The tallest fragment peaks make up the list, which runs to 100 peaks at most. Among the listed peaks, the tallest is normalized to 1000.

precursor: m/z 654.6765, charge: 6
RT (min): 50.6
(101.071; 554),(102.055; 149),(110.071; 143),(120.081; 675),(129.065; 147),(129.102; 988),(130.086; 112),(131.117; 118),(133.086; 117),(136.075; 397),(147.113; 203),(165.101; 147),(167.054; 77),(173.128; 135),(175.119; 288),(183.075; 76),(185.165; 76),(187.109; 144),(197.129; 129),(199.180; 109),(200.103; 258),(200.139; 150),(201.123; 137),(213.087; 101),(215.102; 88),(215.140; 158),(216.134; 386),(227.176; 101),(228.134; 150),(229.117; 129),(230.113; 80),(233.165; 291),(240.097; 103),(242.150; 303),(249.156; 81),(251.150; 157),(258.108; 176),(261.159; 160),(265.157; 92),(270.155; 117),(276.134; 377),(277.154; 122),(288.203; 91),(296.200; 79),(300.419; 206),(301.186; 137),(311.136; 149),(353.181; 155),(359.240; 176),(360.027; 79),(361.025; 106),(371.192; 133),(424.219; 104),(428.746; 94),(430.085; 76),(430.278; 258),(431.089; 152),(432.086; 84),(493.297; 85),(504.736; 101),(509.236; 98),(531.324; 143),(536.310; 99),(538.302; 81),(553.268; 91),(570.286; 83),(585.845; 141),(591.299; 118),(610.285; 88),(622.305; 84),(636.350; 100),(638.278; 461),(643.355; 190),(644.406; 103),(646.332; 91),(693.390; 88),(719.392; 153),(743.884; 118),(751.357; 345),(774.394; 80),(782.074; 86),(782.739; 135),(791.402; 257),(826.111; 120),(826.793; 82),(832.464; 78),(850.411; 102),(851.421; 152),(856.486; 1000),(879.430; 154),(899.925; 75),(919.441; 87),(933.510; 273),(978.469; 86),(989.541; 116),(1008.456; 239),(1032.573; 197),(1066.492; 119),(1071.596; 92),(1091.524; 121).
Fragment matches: nothing assigned
Plausible peptides: no reliable match
Neutral mass: 3922.015 Da

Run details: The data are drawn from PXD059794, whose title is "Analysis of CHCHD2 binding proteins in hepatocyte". The sample is from Mus musculus. The study seeks proteins that bind CHCHD2 in liver cells. Human CHCHD2 was overexpressed in primary mouse hepatocytes by adenovirus, and lysates were immunoprecipitated with an anti-CHCHD2 antibody or with rabbit IgG as a control. Bound proteins were identified by proteomics. Conditions of this sample: material: primary hepatocytes; genotype: overexpression of human CHCHD2 (adenovirus); extract: co-immunoprecipitation eluate. Protein digestion was performed with trypsin. MS instrument: Q Exactive HF.